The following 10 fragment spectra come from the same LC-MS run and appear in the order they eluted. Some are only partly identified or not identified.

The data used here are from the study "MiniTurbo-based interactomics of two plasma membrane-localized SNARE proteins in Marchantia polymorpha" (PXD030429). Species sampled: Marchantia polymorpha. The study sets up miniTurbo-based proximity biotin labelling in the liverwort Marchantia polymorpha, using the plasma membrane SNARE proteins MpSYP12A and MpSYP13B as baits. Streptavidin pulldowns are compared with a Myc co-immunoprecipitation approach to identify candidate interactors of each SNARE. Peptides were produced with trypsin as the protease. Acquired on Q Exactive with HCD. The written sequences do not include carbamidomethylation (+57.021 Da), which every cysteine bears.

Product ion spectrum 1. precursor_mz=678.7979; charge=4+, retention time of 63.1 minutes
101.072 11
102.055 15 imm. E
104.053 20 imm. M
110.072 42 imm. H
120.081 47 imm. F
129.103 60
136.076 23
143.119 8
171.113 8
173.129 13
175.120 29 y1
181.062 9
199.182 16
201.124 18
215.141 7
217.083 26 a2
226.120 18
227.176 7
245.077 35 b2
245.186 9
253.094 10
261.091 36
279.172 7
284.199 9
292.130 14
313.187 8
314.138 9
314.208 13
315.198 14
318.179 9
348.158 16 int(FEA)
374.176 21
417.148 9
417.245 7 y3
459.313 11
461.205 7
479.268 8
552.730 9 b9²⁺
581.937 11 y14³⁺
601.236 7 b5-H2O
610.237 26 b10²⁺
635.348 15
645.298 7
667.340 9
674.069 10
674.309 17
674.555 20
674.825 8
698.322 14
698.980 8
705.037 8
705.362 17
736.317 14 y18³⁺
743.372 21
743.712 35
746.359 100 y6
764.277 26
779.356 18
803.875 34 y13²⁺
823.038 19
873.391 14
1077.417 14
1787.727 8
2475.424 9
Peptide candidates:
* DEMKDSNFHDPERESFEAELER as its M+2 isotope (confidence 0.90)
Bond coverage: 8 of 21 | Neutral mass: 2711.162 Da (M+2 peak) | Residues whose order the peaks leave open: D1-E2, M3-K4, D5-F8, P11-F16, E17-E19, L20-E21

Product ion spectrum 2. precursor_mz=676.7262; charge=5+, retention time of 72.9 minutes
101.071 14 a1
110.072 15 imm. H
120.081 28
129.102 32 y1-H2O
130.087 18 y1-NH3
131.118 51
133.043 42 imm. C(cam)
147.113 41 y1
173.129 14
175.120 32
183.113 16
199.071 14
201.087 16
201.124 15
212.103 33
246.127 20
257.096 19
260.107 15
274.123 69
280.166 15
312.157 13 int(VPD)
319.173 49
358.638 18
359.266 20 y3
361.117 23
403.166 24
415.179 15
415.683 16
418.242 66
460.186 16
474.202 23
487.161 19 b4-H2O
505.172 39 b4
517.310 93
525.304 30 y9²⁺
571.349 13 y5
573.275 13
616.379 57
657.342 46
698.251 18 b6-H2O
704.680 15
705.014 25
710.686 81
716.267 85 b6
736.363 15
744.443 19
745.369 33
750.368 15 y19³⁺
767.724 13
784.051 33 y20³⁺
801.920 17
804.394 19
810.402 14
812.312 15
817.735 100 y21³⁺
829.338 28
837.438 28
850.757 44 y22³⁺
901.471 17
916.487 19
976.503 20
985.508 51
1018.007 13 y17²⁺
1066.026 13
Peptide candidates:
* QCSEPNIVTTDVSHCSEQEKHLEVPDLVK as its M+1 isotope (confidence 0.90)
Bond coverage: 11 of 28 | Neutral mass: 3378.595 Da (M+1 peak) | Residues whose order the peaks leave open: Q1-E4, P5-N6, D11-V12, S13-K20, H21-V24, P25-D26, L27-V28

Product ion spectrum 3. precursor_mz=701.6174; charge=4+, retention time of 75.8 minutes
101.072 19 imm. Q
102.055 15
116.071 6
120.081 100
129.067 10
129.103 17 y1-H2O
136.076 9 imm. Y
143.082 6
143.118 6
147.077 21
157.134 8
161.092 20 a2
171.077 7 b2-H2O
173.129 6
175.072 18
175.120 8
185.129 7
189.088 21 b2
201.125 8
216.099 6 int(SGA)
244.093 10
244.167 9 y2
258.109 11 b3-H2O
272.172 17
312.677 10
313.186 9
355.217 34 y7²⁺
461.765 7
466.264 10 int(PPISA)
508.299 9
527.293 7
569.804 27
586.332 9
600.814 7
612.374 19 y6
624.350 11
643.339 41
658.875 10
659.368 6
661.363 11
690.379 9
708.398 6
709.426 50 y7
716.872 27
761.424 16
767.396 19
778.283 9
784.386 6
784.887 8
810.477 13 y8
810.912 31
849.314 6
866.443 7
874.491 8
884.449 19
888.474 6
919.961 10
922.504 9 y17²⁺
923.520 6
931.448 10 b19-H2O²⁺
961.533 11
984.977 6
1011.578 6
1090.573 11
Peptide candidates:
* TSSGAQSSGPVPHLHYSVSLTPPISAPK as its M+1 isotope (confidence 0.60)
Neutral mass: 2802.440 Da (M+1 peak)

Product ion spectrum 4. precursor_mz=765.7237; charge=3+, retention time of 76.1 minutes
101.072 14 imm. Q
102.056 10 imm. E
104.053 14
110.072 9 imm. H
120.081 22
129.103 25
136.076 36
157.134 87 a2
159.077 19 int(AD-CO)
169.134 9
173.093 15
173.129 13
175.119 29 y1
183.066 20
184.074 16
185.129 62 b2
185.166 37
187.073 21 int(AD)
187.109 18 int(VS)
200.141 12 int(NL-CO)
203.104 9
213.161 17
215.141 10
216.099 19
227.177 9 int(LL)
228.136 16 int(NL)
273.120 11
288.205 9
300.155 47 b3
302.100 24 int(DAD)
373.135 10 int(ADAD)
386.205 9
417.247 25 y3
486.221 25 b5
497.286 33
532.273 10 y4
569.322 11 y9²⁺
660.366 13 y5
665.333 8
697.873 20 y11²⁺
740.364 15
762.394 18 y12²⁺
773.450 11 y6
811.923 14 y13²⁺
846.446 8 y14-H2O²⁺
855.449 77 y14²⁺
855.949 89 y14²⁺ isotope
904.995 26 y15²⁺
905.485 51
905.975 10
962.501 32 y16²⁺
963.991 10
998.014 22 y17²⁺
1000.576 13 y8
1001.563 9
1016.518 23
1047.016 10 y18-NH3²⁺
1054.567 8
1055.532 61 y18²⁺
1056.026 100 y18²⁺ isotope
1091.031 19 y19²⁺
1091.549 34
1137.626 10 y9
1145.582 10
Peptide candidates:
* LADADVSVEEQHNLLKDLER as its M+1 isotope (confidence 0.99)
Bond coverage: 16 of 19 | Neutral mass: 2294.149 Da (M+1 peak) | Residues whose order the peaks leave open: E10-Q11, N13-L14, L18-E19

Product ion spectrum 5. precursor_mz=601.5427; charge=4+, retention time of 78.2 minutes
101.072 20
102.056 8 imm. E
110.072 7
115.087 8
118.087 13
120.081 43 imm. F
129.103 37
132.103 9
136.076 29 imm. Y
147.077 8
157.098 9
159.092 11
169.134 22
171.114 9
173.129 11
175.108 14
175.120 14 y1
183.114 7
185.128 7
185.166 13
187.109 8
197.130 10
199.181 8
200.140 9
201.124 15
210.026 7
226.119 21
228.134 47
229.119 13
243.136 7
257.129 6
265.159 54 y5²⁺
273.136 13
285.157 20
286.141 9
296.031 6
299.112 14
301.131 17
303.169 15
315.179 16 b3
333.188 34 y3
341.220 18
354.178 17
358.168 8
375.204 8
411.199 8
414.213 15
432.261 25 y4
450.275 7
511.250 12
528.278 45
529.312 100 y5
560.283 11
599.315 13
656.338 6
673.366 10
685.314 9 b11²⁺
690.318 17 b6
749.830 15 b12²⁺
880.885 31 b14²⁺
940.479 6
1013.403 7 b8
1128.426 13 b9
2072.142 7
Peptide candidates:
* RASPYDCYDKLEFDIPVGTR as its M+1 isotope (confidence 0.99)
Bond coverage: 11 of 19 | Neutral mass: 2402.142 Da (M+1 peak) | Residues whose order the peaks leave open: R1-S3, P4-D6, C7-Y8, K10-L11, F13-D14, G18-T19

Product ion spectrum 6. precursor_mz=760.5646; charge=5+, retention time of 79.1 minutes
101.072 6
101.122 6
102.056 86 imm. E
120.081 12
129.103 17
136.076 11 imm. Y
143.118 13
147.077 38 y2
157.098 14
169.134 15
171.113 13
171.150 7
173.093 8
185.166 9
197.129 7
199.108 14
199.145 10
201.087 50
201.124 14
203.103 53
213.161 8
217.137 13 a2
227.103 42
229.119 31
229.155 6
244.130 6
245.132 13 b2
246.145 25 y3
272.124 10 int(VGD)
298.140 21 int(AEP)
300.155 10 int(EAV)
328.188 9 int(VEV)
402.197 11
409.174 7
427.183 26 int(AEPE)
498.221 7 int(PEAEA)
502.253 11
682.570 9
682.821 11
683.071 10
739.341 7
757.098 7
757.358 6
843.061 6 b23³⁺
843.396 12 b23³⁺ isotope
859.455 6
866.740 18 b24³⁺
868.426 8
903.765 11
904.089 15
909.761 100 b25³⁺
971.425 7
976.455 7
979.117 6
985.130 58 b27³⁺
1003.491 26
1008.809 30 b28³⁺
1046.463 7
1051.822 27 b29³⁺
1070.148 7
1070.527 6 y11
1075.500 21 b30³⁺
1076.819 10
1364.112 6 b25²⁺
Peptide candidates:
* LMEVHGDYSEEVGAKIERPVGDDAEPEAEAVEVVGA as its M+2 isotope (confidence 0.85)
Bond coverage: 10 of 35 | Neutral mass: 3797.787 Da (M+2 peak) | Residues whose order the peaks leave open: L1-M2, E3-D23, P26-E27, V31-V33, G35-A36

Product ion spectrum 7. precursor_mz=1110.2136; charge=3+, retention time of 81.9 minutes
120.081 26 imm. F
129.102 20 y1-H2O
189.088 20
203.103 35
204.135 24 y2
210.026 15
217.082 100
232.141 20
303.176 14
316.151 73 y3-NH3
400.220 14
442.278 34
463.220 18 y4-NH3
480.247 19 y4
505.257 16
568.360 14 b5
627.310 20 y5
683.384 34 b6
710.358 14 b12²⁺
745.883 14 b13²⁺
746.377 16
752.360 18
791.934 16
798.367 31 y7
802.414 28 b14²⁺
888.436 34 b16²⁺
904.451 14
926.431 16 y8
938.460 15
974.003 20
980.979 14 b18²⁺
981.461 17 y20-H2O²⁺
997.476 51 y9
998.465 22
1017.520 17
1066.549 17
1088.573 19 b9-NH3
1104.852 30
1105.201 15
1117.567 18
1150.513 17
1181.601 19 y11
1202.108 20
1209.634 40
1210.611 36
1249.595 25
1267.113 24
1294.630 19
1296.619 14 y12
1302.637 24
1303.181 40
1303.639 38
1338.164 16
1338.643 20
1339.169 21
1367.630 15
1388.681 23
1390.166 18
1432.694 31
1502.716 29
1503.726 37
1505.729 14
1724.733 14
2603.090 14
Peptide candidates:
* RVQLADKYMNEAALGDANADAIAQGNFFEGK as its M+1 isotope (confidence 0.98)
Bond coverage: 15 of 30 | Neutral mass: 3327.619 Da (M+1 peak) | Residues whose order the peaks leave open: R1-A5, K7-A12, G15-D16, A17-N18, A21-I22, G25-N26, F28-E29, G30-K31

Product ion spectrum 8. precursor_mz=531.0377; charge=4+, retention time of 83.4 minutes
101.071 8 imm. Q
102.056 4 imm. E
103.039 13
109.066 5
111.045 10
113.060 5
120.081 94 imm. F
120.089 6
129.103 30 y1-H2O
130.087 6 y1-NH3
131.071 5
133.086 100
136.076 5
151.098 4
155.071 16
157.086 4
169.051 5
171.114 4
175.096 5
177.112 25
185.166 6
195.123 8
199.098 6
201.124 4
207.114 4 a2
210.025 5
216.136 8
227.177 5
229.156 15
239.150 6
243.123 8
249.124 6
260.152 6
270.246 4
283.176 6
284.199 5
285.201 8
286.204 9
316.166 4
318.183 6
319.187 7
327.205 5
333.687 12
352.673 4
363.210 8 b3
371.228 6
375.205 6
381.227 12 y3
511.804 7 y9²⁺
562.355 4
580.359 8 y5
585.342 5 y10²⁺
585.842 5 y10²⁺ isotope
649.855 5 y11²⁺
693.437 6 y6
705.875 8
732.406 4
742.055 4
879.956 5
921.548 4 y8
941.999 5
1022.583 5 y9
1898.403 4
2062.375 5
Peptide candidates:
* FSKSPFQEFTDLLAKPHK as its M+1 isotope (confidence 0.90)
Bond coverage: 8 of 17 | Neutral mass: 2120.122 Da (M+1 peak) | Residues whose order the peaks leave open: F1-K3, S4-Q7, D11-L12, A14-K15, P16-K18

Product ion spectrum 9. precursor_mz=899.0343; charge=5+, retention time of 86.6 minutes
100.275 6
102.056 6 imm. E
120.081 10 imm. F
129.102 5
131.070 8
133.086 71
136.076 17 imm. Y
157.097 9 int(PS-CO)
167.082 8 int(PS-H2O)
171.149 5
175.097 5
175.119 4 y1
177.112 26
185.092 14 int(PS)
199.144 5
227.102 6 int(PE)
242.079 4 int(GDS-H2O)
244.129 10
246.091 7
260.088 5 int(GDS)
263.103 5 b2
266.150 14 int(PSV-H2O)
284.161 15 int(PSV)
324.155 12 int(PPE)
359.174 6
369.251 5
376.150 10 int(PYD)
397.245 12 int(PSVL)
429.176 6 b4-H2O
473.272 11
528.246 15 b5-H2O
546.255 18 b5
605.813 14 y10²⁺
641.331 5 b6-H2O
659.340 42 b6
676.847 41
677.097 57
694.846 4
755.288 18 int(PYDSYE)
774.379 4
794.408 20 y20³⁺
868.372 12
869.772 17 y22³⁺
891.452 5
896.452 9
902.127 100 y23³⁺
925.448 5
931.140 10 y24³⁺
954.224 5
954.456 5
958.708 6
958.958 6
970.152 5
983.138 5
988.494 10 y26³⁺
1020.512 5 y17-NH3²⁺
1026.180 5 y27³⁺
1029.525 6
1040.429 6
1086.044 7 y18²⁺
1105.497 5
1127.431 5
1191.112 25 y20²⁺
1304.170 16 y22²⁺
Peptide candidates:
* FDPSVLPYDSYEIGDSPPEPINFEVEKVDHEAAKEELQR as its M+2 isotope (confidence 0.90)
Bond coverage: 12 of 38 | Neutral mass: 4490.135 Da (M+2 peak) | Residues whose order the peaks leave open: F1-D2, P3-V5, P7-E12, G14-D15, P18-E19, P20-I21, N22-D29, H30-Q38

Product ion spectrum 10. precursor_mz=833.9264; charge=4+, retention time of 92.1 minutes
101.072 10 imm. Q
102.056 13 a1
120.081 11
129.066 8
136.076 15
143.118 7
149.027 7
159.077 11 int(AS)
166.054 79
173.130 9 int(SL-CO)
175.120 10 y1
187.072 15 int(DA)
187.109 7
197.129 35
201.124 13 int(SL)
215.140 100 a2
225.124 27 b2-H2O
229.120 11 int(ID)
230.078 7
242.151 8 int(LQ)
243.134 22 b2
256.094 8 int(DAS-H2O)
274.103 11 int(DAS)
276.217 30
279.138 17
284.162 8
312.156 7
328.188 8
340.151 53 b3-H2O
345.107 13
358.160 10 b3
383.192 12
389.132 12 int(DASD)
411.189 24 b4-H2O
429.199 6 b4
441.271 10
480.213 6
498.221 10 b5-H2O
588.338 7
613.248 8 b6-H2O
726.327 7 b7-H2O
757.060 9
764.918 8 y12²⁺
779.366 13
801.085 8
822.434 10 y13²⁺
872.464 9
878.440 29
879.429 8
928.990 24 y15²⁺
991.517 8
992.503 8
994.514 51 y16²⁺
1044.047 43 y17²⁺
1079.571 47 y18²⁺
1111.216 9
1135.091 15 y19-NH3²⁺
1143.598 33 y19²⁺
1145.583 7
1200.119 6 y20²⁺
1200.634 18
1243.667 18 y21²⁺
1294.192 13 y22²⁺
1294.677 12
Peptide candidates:
* EIDASDLTSLQAVMNVDEERLVLEKEVER as its M+2 isotope (confidence 0.99)
Bond coverage: 14 of 28 | Neutral mass: 3331.676 Da (M+2 peak) | Residues whose order the peaks leave open: E1-I2, S5-L7, N15-V16, E18-E28